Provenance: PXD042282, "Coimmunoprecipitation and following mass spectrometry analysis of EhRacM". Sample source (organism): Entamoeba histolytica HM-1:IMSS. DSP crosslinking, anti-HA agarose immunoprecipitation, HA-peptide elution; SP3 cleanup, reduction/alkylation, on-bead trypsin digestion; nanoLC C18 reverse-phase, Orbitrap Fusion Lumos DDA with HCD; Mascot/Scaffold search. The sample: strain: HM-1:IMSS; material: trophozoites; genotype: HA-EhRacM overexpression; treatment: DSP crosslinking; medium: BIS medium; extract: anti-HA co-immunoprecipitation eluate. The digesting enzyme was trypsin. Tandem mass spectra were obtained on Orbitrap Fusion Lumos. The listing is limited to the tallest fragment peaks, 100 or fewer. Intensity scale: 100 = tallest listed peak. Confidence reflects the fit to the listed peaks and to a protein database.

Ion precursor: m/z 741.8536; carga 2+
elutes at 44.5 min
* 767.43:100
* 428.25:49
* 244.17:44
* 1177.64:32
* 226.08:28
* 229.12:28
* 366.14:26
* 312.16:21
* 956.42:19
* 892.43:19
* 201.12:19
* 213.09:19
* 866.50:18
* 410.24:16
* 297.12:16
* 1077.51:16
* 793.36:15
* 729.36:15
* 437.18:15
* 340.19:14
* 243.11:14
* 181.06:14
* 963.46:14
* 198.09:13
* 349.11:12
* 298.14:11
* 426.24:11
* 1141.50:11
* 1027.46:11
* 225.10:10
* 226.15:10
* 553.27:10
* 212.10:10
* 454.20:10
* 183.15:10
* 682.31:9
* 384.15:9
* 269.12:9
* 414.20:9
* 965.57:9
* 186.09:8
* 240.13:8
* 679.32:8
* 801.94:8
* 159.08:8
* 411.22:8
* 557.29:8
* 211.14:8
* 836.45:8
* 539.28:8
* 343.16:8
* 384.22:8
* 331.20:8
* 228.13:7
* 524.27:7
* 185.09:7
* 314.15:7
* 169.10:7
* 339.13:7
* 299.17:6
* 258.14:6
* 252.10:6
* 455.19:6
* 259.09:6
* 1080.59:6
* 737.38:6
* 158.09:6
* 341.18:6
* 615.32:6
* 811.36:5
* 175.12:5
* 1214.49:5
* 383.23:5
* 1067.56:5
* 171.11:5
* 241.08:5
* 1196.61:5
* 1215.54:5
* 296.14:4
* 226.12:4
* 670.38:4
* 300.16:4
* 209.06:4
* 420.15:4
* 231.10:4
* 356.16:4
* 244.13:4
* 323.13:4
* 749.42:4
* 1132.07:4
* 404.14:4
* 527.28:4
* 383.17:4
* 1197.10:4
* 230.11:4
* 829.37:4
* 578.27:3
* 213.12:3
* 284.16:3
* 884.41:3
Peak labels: {"y1-NH3": 158.09, "y1": 175.12, "a2": 201.12, "b2": 229.12, "b5": 527.28, "y4": 578.27, "y5-CH4SO": 615.32, "y5": 679.32, "y6-CH4SO": 729.36, "y6": 793.36, "y7-CH4SO": 892.43, "y7": 956.42, "y8-CH4SO": 963.46, "y8": 1027.46, "y9-CH4SO": 1077.51, "y9": 1141.50}
Top hit: IDINAYNTQQM[+15.9949]R
P(correct): 90%
Calculated monoisotopic mass: 1481.6933 Da; Precursor mass error: -0.4 ppm; Share of listed intensity explained: 18%; Cleavages seen: 8 of 11; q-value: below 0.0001; Protein's organism: Entamoeba histolytica; Order not shown by the fragments: I1-D2, Q9-M11
Looks chimeric with: QNASAVEESSNDKPAEKPDVVPIEPSPK/4 at m/z 741.37, with b2 243.11, y2 244.17, b3 314.15, y3 331.20, y4 428.25, y5 557.29, y6 670.38, y7 767.43, b8 829.37, y8 866.50, y9 965.57, y10 1080.59, y11 1177.64